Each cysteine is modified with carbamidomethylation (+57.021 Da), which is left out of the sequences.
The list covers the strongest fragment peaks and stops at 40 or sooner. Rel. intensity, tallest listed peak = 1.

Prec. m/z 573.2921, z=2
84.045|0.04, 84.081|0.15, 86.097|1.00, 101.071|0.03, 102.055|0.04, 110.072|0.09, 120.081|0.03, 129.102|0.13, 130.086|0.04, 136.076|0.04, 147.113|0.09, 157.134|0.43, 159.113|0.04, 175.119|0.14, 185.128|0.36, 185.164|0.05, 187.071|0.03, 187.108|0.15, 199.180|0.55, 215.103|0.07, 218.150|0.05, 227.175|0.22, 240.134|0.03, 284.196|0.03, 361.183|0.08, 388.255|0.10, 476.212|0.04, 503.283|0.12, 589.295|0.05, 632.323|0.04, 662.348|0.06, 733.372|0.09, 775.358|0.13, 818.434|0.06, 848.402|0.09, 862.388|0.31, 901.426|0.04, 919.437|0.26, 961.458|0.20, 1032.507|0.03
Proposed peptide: AIVSGELDADR [almost certain]
Precursor error: -2.4 ppm
Intensity explained: 55%
Bond coverage: 7 of 10
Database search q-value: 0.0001
From protein: HD domain protein (MXAN_5950, Q1CZT6)
Position in protein: 189-199
Taxon: Myxococcus xanthus
Precursor neutral mass: 1144.570 Da
Peak identities: 84.045 (immonium E-H2O), 86.097 (immonium L/I), 102.055 (immonium E), 157.134 (a2), 159.113 (internal VS-CO), 175.119 (y1), 185.128 (b2), 187.071 (internal GE), 187.108 (internal VS), 284.196 (b3), 361.183 (y3), 476.212 (y4), 589.295 (y5), 775.358 (y7), 862.388 (y8), 961.458 (y9)
Probably mixed in: LLADTEDGLAK, 2+, precursor 573.31. Ions: 147.113 (y1), 218.150 (y2), 227.175 (b2), 388.255 (y4), 503.283 (y5), 632.323 (y6), 733.372 (y7), 848.402 (y8), 919.437 (y9)

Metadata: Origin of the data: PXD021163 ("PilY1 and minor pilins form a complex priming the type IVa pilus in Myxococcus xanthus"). The origin of the sample is Myxococcus xanthus DK 1622. Enzyme: trypsin. The spectra were recorded on Q Exactive.